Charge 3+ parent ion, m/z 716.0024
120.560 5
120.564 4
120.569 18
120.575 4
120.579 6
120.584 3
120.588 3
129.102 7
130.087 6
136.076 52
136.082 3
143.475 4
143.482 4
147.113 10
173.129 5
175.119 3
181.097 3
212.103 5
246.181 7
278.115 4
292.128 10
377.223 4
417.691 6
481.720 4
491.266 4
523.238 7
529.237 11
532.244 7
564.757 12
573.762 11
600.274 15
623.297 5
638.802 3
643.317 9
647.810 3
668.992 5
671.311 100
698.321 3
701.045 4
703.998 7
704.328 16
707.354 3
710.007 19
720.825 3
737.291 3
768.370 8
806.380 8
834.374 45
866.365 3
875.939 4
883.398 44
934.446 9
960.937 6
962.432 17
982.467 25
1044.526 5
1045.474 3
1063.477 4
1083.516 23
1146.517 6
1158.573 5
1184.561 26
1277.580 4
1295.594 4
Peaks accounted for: y1+ (147.113) | y2+ (246.181) | y3+ (377.223) | y4+ (491.266) | y6+ (768.370) | y7+ (883.398) | y8+ (982.467) | y9+ (1083.516) | y10+ (1184.561) | b4+ (529.237) | b5+ (600.274) | b6+ (671.311) | b7+ (834.374) | b7++ (417.691) | b8+ (962.432) | b8++ (481.720) | b9+ (1063.477) | b9++ (532.244) | y1-H2O+ (129.102) | y1-NH3+ (130.087) | y7-NH3+ (866.365) | y11-NH3+ (1295.594) | y11-H2O++ (647.810) | b5-NH3++ (292.128) | b9-H2O+ (1045.474) | b9-H2O++ (523.238) | b10-H2O+ (1146.517) | b10-H2O++ (573.762) | b11-H2O++ (623.297) | a6+ (643.317) | a7+ (806.380) | NY internal (278.115) | imm(Y) (136.076)
Call: RE(cam)ADAAYQTTVDNYNMVK
Chance of being right: 25%
Not ruled out: READ(cam)AAYQTTVDNYNMVK (25%); (cam)-READAAYQTTVDNYNMVK (20%); something else (30%)
Localization is not certain.
Precursor neutral mass: 2144.985 Da

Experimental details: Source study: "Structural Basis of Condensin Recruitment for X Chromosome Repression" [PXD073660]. The sample was obtained from Caenorhabditis elegans. Recorded for this sample: treatment: BS3 cross-linking; dose: 0.5 mM BS3; extract: in-gel trypsin digest of cross-linked bands. The digesting enzyme was trypsin. Measured on Orbitrap Ascend.